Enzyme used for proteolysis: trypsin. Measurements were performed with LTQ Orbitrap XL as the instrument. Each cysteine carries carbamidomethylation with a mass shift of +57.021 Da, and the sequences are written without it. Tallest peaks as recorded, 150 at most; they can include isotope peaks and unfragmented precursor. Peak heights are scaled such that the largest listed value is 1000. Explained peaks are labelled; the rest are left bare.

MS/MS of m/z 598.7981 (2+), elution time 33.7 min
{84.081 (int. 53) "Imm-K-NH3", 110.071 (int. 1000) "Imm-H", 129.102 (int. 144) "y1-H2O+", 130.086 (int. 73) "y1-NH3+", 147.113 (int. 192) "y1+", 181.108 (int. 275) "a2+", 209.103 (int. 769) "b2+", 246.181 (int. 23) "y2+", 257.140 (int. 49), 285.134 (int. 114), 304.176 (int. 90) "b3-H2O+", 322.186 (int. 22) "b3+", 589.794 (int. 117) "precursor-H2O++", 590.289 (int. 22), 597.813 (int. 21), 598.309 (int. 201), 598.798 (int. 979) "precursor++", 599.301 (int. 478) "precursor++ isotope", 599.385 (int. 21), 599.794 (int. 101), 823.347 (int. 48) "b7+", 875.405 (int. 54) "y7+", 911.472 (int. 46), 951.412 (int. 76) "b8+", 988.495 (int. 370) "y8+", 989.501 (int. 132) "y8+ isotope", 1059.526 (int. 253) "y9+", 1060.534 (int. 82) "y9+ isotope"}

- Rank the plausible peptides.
  HALEENEQVK (confidence 99%)

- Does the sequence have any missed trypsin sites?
  No site was missed.

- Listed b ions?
  b2, b3, b7 and b8.